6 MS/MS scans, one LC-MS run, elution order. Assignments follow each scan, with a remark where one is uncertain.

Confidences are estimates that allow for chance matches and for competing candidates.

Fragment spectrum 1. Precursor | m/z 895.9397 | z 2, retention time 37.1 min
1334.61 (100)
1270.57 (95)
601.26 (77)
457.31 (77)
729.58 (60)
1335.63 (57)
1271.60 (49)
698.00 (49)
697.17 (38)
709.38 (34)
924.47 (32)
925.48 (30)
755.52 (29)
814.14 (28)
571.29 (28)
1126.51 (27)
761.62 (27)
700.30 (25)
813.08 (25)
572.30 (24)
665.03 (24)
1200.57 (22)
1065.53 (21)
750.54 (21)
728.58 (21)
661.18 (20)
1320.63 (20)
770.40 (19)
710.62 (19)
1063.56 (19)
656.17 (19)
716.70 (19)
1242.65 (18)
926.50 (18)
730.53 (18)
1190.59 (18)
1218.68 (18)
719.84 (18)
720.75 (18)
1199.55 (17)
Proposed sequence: VTREDVM[Oxidation]SSGGGAAPAAAK (90%)
From protein: Dihydrolipoamide acetyltransferase component of pyruvate dehydrogenase complex (B9G79_14600, A0A1Z3NB79)
Labelled peaks:
| m/z | ion |
|---|---|
| 457.31 | y5 |
| 601.26 | b5 |
| 656.17 | y8 |
| 700.30 | b6 |
| 770.40 | y10 |
| 1190.59 | y14 |
| 1334.61 | b14 |
| 1335.63 | b14 isotope |

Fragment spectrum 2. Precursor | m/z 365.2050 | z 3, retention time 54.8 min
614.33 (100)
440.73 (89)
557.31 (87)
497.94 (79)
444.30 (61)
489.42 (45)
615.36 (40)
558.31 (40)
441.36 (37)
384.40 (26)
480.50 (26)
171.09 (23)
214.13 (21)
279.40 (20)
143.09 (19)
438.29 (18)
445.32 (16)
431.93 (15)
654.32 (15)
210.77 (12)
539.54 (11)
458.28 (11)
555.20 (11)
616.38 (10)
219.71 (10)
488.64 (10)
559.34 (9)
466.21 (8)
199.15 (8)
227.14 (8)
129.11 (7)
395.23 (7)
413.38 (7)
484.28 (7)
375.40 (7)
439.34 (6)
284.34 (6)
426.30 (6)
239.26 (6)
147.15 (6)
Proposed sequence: VNLLDTPGHK (99%)
From protein: Peptide chain release factor 3 (prfC, A0A150WDZ9)
Labelled peaks:
| m/z | ion |
|---|---|
| 129.11 | y1-H2O |
| 147.15 | y1 |
| 171.09 | y3++ |
| 214.13 | b2 |
| 219.71 | y4++ |
| 284.34 | y2 |
| 375.40 | y7-H2O++ |
| 384.40 | y7++ |
| 431.93 | y8-H2O++ |
| 438.29 | y4 |
| 439.34 | y4 isotope |
| 440.73 | y8++ |
| 497.94 | y9++ |
| 539.54 | y5 |
| 555.20 | b5 |
| 654.32 | y6 |

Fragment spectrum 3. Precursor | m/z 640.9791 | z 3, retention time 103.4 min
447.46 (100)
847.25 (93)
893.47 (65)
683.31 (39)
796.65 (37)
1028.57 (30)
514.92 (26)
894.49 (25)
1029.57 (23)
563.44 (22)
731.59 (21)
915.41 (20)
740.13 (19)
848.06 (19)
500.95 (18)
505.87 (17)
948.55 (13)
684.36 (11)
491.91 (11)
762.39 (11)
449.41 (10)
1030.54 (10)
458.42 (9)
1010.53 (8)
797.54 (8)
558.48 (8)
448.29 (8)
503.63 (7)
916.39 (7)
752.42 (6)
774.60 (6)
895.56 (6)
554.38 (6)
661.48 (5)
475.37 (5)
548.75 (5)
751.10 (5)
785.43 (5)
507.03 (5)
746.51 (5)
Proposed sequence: DLTLTHSM[Oxidation]IPLGSC[Carbamidomethyl]TMK (45%); alternatively DITLTHSM[Oxidation]IPLGSC[Carbamidomethyl]TMK (45%)
These differ only by I and L, which have the same mass.
Labelled peaks, assuming the first:
| m/z | ion |
|---|---|
| 447.46 | y8++ |
| 449.41 | b8-H2O++ |
| 458.42 | b8++ |
| 505.87 | b9-H2O++ |
| 514.92 | b9++ |
| 554.38 | b10-H2O++ |
| 563.44 | b10++ |
| 683.31 | y6 |
| 684.36 | y6 isotope |
| 740.13 | y13++ |
| 796.65 | y14++ |
| 847.25 | y15++ |
| 893.47 | y8 |
| 894.49 | y8 isotope |
| 915.41 | b8 |
| 916.39 | b8 isotope |
| 1010.53 | b9-H2O |
| 1028.57 | b9 |
| 1029.57 | b9 isotope |

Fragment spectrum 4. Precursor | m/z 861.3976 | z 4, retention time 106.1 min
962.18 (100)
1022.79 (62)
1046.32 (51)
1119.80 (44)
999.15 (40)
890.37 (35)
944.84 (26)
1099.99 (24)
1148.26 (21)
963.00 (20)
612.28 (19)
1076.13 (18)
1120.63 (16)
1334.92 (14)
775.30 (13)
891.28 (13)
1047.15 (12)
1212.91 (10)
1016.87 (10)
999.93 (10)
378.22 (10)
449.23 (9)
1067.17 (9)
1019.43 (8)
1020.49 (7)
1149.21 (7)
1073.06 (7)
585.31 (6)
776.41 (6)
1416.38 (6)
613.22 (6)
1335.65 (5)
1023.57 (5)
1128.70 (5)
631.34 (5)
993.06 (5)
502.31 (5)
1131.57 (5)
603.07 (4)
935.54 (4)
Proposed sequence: IISSDHVTTESGTGVVHMAPAFGEEDYYAC[Carbamidomethyl]AK (90%)
From protein: Isoleucine--tRNA ligase (ileS, Q6MKX0)
Labelled peaks:
| m/z | ion |
|---|---|
| 378.22 | y3 |
| 449.23 | y4 |
| 612.28 | y5 |
| 613.22 | y5 isotope |
| 775.30 | y6 |
| 776.41 | y6 isotope |
| 890.37 | y7 |
| 891.28 | y7 isotope |
| 944.84 | b27+++ |
| 962.18 | b19++ |
| 999.15 | b28+++ |
| 1019.43 | y8 |
| 1022.79 | b29+++ |
| 1046.32 | b21++ |
| 1073.06 | y30+++ |
| 1076.13 | b30+++ |
| 1119.80 | b22++ |
| 1131.57 | y9-NH3 |
| 1148.26 | b23++ |
| 1212.91 | b24++ |
| 1334.92 | b26++ |
| 1335.65 | y11-NH3 |
| 1416.38 | b27++ |

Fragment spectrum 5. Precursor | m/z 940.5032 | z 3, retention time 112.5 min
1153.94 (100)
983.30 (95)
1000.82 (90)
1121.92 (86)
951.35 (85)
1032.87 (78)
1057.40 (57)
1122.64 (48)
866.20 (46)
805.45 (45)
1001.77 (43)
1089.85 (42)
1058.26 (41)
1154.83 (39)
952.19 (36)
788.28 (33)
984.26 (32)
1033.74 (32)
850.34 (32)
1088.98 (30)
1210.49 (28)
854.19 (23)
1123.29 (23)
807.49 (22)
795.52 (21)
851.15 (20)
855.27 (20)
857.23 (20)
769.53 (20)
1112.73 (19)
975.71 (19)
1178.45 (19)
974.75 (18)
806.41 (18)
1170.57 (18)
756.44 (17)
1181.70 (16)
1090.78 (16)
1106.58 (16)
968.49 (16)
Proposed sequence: VGDEIEIIGIRPTQKTTVTGIEM[Oxidation]FR (90%)
From protein: Elongation factor Tu (tuf, A0A150WGC6)
Labelled peaks:
| m/z | ion |
|---|---|
| 756.44 | b7 |
| 769.53 | y20+++ |
| 850.34 | y22+++ |
| 968.49 | y8 |
| 1032.87 | y18++ |
| 1088.98 | y19++ |
| 1153.94 | y20++ |
| 1170.57 | y10 |
| 1210.49 | y21++ |

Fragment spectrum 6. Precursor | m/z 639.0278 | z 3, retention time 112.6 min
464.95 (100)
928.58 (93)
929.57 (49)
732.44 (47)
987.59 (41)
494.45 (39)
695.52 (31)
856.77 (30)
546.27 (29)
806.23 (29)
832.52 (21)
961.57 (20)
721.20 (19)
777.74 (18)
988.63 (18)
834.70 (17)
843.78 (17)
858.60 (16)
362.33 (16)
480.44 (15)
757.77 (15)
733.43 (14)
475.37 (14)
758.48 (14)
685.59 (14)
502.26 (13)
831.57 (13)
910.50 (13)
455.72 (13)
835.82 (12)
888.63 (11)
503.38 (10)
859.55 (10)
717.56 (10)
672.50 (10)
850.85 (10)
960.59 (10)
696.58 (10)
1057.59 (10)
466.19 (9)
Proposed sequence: TKPVVVAYEPVWAIGTGK (50%); alternatively SKPVVIAYEPVWAIGTGK (50%)
More than one peptide fits the precursor and some of the fragments.
Labelled peaks, assuming the first:
| m/z | ion |
|---|---|
| 362.33 | y4 |
| 464.95 | y9++ |
| 475.37 | y5 |
| 494.45 | b9++ |
| 546.27 | y6 |
| 685.59 | b12++ |
| 695.52 | b7 |
| 696.58 | b7 isotope |
| 721.20 | b13++ |
| 732.44 | y7 |
| 733.43 | y7 isotope |
| 777.74 | b14++ |
| 806.23 | b15++ |
| 831.57 | y8 |
| 834.70 | y16-H2O++ |
| 843.78 | y16++ |
| 856.77 | b16++ |
| 858.60 | b8 |
| 859.55 | b8 isotope |
| 928.58 | y9 |
| 929.57 | y9 isotope |
| 987.59 | b9 |
| 988.63 | b9 isotope |
| 1057.59 | y10 |

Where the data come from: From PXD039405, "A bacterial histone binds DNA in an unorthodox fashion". Proteins were subjected to digestion with trypsin. Fragmentation used: CID. Low-resolution MS/MS; allow 0.5 m/z on fragment masses.